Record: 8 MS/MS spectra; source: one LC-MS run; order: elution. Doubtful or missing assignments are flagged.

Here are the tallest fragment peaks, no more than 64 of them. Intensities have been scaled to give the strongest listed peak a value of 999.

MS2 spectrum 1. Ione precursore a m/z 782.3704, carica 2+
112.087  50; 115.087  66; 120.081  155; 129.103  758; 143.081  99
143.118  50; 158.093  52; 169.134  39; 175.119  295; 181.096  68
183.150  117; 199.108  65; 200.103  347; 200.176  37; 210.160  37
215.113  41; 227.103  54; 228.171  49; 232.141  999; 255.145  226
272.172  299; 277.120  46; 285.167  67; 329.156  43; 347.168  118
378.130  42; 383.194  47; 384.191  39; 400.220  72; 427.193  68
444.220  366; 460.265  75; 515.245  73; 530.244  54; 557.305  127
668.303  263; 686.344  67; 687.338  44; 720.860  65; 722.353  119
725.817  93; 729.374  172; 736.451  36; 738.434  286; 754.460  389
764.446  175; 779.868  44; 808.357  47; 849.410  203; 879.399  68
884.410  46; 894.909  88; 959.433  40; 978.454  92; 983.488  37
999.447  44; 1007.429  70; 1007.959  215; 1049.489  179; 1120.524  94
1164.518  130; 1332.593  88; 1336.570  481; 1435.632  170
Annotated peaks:
112.087: R-NH3 immonium
158.093: y1-NH3
175.119: y1
200.176: a2
210.160: b2-H2O
215.113: y2-NH3
228.171: b2
232.141: y2
329.156: y3-H2O
347.168: y3
383.194: b4-NH3
400.220: b4
427.193: y4-NH3
444.220: y4
515.245: b5
557.305: y5
686.344: y6
849.410: y7
978.454: y8
1007.429: b9
1049.489: y9
1120.524: b10
1164.518: y10
1332.593: b12
1336.570: y12
1435.632: y13
Call: KVGDDAEYELPN(deam)GR, almost certain, 99%
Modifications: deamidation on N12; Backbone bonds with an ion: 12 of 13; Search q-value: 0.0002

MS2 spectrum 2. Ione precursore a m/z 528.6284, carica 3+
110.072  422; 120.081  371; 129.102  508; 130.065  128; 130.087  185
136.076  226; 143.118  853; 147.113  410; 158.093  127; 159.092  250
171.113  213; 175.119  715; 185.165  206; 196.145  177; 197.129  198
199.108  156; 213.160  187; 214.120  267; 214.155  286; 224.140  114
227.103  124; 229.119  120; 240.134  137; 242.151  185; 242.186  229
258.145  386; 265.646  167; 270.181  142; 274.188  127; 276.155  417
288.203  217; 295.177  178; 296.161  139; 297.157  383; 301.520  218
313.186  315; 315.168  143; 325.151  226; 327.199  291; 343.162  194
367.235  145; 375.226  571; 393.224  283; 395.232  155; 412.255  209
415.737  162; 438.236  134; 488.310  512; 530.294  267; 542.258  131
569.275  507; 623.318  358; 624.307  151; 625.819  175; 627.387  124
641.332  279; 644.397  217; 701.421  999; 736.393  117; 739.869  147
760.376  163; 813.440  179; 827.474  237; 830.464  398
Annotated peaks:
129.102: y1-H2O
130.065: y2-NH3++
130.087: y1-NH3
143.118: int. AV-CO
147.113: y1
171.113: int. AV
185.165: int. VI-CO
213.160: int. VI
214.120: int. GGV
214.155: a2
224.140: b2-H2O
229.119: int. VE
242.151: b2
258.145: y2-H2O
270.181: int. GVI
276.155: y2
295.177: b3-H2O
296.161: b3-NH3
313.186: b3
343.162: int. AVN(deam)G
375.226: y3
395.232: b4-NH3
412.255: b4
415.737: y8++
488.310: y4
623.318: b7-H2O
624.307: b7-NH3
641.332: b7
644.397: y6
701.421: y7
736.393: b8-H2O
813.440: y8-NH3
830.464: y8
Call: QIAVN(deam)GGLEGGVIVEK, highly likely, 90%
Modifications: deamidation on N5; Backbone bonds with an ion: 11 of 15; Taxon: Streptomyces peucetius

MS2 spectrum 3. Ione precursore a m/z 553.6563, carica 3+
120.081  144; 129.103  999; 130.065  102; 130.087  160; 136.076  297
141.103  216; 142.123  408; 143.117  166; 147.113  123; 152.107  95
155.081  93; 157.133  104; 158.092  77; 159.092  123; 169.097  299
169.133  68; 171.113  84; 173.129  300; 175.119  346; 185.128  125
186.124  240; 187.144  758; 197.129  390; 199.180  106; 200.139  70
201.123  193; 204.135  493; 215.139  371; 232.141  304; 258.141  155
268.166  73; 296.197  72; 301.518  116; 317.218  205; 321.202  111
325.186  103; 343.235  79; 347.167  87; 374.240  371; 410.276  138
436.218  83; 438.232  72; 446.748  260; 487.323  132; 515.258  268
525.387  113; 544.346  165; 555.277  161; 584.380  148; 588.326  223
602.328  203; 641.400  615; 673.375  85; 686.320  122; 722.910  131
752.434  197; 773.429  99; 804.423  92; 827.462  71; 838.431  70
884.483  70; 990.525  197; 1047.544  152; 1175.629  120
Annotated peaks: nothing assigned
Call: not identified

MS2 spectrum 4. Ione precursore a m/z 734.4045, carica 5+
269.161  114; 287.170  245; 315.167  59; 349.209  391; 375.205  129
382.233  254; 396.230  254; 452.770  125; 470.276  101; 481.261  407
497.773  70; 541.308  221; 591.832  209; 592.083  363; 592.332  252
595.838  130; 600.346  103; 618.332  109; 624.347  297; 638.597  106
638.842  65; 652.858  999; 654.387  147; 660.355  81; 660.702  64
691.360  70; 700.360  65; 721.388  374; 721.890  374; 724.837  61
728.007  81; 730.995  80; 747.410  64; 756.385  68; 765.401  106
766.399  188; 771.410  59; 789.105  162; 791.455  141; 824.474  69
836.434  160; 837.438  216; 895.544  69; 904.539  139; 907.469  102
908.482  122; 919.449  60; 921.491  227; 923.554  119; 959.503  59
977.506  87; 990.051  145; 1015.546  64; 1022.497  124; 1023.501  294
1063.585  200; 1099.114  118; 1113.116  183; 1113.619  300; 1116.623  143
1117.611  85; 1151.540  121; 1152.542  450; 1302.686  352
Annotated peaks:
349.209: y6++
396.230: b7++
452.770: b8++
470.276: y4
481.261: y14+++
497.773: y9++
541.308: b5
595.838: y11++
624.347: y12++
652.858: y13++
654.387: b6
721.388: y14++
721.890: y14++ M+1
791.455: b7
904.539: b8
921.491: y27+++
990.051: b19++
1063.585: b20++
1113.116: b21++
1113.619: b21++ M+1
1116.623: b10
1302.686: b12
Call: VGRIDLHLPDADGPRPAVVFVHGGPVPAEARPTPR at M+2, highly likely, 90%
Modifications: none; Backbone bonds with an ion: 15 of 34; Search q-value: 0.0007

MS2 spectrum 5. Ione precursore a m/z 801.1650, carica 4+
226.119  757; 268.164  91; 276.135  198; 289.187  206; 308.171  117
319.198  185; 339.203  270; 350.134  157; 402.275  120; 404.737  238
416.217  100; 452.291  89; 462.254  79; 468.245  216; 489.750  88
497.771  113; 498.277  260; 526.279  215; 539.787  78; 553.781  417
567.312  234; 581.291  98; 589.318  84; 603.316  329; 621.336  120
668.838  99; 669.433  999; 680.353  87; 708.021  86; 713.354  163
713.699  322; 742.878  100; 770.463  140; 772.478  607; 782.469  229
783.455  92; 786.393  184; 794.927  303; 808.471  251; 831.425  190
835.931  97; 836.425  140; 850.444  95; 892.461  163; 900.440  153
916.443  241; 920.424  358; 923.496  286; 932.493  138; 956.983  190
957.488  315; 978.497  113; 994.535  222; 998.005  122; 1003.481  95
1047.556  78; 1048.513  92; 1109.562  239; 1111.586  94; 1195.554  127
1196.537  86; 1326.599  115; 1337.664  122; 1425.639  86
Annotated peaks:
268.164: int. PGL
289.187: y3
308.171: int. LGH
402.275: y4
416.217: b8++
452.291: int. PGLLA
468.245: int. QPEL
489.750: b9++
526.279: b5
553.781: b10++
603.316: b11++
668.838: b12++
669.433: y7
680.353: int. PAHFQV
794.927: y15++
831.425: b8
850.444: y16-NH3++
923.496: y17-H2O++
932.493: y17++
978.497: b9
998.005: y18++
1047.556: y19++
1111.586: y20++
1337.664: y24++
Call: FALGHPAHFQVMFQPELHRGDDPGLLAAK at M+2, highly likely, 90%
Modifications: none; Backbone bonds with an ion: 10 of 28; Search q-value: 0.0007

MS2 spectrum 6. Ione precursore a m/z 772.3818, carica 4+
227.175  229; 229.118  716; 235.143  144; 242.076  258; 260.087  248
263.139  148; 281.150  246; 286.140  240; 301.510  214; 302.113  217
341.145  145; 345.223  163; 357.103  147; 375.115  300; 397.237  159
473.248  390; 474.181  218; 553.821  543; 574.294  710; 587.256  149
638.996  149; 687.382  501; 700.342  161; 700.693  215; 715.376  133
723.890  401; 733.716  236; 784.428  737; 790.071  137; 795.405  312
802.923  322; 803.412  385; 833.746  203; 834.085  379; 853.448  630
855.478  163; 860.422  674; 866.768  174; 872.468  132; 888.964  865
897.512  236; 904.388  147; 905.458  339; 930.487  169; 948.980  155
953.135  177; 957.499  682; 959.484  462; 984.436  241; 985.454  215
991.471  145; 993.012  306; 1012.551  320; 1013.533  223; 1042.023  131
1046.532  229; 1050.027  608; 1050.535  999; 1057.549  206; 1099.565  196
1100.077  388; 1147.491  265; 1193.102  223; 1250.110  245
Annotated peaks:
229.118: b2
242.076: int. DGS-H2O
260.087: int. DGS
286.140: b3
341.145: int. PAGD
375.115: int. DGSD
397.237: y6++
553.821: y9++
587.256: b6
715.376: y13-NH3++
723.890: y13++
795.405: y22+++
802.923: y15++
833.746: y23+++
834.085: y23+++ M+1
853.448: y16++
866.768: y24+++
888.964: y17++
948.980: y18-NH3++
953.135: y27+++
957.499: y18++
991.471: y28+++
993.012: y19++
1050.027: y20++
1050.535: y20++ M+1
1099.565: y21++
1250.110: y23++
Call: IDGSDVDWVNAHATGTPAGDLAEFTTLRR at M+1, almost certain, 98%
Modifications: none; Backbone bonds with an ion: 16 of 28; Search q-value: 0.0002

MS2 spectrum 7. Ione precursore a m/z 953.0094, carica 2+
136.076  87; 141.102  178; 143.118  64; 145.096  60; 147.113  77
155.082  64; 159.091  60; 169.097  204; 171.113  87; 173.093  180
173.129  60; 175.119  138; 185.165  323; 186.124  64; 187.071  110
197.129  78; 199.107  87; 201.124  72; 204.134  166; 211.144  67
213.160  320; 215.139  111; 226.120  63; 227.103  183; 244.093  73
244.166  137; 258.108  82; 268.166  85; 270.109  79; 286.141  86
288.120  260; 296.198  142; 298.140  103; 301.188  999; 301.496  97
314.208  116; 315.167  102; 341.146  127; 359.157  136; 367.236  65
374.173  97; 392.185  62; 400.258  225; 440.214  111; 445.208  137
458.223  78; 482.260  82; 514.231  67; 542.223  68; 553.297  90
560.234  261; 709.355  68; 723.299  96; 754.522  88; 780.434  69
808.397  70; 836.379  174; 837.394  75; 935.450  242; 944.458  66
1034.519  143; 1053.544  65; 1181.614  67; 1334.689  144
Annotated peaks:
136.076: Y immonium
185.165: a2
186.124: y1-H2O
204.134: y1
213.160: b2
258.108: int. ADA
270.109: int. TAD-H2O
288.120: int. TAD
296.198: b3-H2O
298.140: int. APE
301.188: y2
314.208: b3
359.157: int. TADA
367.236: b4-H2O
374.173: int. PEF
392.185: int. DYL
400.258: y3
445.208: int. APEF
482.260: b5-H2O
553.297: b6-H2O
560.234: int. PEFAD
723.299: int. PEFADY
1334.689: y11
Call: VLTADAPEFADYLVVPK(cam), about even, 40%; alternatively something unlisted, about even, 60%

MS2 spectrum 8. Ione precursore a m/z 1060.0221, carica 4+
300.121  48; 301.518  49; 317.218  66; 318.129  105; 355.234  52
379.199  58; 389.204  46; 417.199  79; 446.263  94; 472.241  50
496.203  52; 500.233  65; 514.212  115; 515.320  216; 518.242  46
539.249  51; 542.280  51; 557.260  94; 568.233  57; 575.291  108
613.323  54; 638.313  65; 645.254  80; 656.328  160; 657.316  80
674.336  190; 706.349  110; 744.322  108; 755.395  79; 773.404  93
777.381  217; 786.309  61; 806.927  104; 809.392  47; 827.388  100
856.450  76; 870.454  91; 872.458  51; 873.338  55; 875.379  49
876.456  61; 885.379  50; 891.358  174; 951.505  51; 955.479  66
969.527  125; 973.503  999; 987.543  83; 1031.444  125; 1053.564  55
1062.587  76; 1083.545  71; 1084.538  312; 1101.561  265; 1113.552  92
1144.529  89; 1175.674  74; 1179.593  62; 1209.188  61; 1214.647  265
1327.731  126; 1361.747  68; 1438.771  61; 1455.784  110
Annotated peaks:
300.121: b3-H2O
317.218: y3
318.129: b3
355.234: int. QLI
389.204: a4
417.199: b4
446.263: y4
500.233: b5-H2O
514.212: int. PEGTE
518.242: b5
542.280: y10-H2O++
557.260: b6-H2O
656.328: b7-H2O
674.336: b7
706.349: y6
755.395: b8-H2O
773.404: b8
777.381: y7
856.450: b9-H2O
876.456: y8
969.527: b10-H2O
973.503: y9
987.543: b10
1083.545: y10-H2O
1084.538: y10-NH3
1101.561: y10
1179.593: y22++
1214.647: y11
1327.731: y12
1438.771: y13-NH3
1455.784: y13
Call: TTDVTGVVTLPEGTEM(ox)VMPGDNTTMSVQLIQPVAMEEGLK at M+2, about even, 40%; alternatively TTDVTGVVTLPEGTEMVM(ox)PGDNTTMSVQLIQPVAMEEGLK at M+2, about even, 40%; alternatively TTDVTGVVTLPEGTEMVMPGDNTTM(ox)SVQLIQPVAMEEGLK at M+2, less likely, 10%
Taxon: Streptomyces peucetius

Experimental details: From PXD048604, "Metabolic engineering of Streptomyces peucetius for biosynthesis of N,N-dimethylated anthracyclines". The sample was obtained from Streptomyces peucetius subsp. caesius. The digest was prepared with trypsin. The spectra come from Q Exactive HF, and fragmentation was by HCD.